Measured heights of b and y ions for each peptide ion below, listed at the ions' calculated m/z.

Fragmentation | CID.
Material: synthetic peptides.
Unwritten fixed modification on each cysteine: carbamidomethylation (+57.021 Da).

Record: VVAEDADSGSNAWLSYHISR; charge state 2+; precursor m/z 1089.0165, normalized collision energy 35
{375.235, 70} y3
{399.224, 20} b4
{512.294, 370} y4
{514.251, 50} b5
{585.288, 60} b6
{623.820, 20} y10(2+)
{667.336, 20} y11(2+)
{675.357, 210} y5
{695.847, 20} y12(2+)
{700.315, 170} b7
{739.363, 100} y13(2+)
{762.389, 1000} y6
{787.347, 30} b8
{796.876, 10} y14(2+)
{832.395, 140} y15(2+)
{844.368, 60} b9
{875.473, 730} y7
{889.908, 140} y16(2+)
{901.903, 30} b17(2+)
{931.400, 30} b10
{954.430, 150} y17(2+)
{958.445, 30} b18(2+)
{989.948, 420} y18(2+)
{1001.961, 40} b19(2+)
{1039.482, 90} y19(2+)
{1045.443, 170} b11
{1061.553, 740} y8
{1116.480, 150} b12
{1132.590, 270} y9
{1246.633, 250} y10
{1302.560, 110} b13
{1333.665, 190} y11
{1390.686, 390} y12
{1415.644, 160} b14
{1477.718, 760} y13
{1502.676, 50} b15
{1592.745, 240} y14
{1663.782, 180} y15
{1665.739, 20} b16
{1778.809, 70} y16
{1802.798, 120} b17
{1907.852, 20} y17
{1915.882, 160} b18

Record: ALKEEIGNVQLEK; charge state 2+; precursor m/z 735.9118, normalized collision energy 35
{276.155, 30} y2
{313.223, 30} b3
{342.700, 10} b6(2+)
{371.211, 20} b7(2+)
{389.239, 90} y3
{442.266, 160} b4
{517.298, 110} y4
{571.309, 180} b5
{616.366, 70} y5
{643.851, 1000} y11(2+)
{684.393, 290} b6
{700.393, 80} y12(2+)
{741.414, 40} b7
{787.431, 780} y7
{855.457, 30} b8
{900.515, 420} y8
{954.525, 90} b9
{1029.557, 430} y9
{1082.584, 80} b10
{1158.600, 530} y10
{1195.668, 80} b11
{1286.695, 50} y11
{1324.711, 90} b12

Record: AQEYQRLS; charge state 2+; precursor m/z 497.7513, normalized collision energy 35
{200.103, 130} b2
{219.134, 30} y2
{329.146, 120} b3
{333.682, 20} y5(2+)
{375.235, 120} y3
{388.688, 110} b6(2+)
{398.203, 40} y6(2+)
{445.230, 1000} b7(2+)
{462.233, 110} y7(2+)
{503.294, 30} y4
{620.267, 40} b5
{666.357, 200} y5
{776.369, 90} b6
{795.400, 500} y6
{889.453, 50} b7

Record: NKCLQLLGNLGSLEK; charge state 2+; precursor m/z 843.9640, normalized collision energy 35
{276.155, 30} y2
{389.239, 50} y3
{403.176, 110} b3
{409.224, 20} y8(2+)
{464.258, 20} b8(2+)
{476.271, 70} y4
{516.260, 160} b4
{522.308, 20} y10(2+)
{533.293, 240} y5
{577.821, 20} b10(2+)
{642.880, 20} y12(2+)
{644.318, 150} b5
{646.377, 140} y6
{706.390, 40} b13(2+)
{722.895, 40} y13(2+)
{757.403, 280} b6
{760.420, 120} y7
{770.911, 240} b14(2+)
{786.943, 310} y14(2+)
{817.441, 1000} y8
{870.487, 410} b7
{927.508, 80} b8
{930.525, 510} y9
{1041.551, 80} b9
{1043.609, 420} y10
{1154.635, 230} b10
{1171.668, 220} y11
{1211.656, 60} b11
{1284.752, 290} y12
{1298.688, 40} b12
{1411.773, 70} b13
{1444.783, 30} y13
{1540.815, 50} b14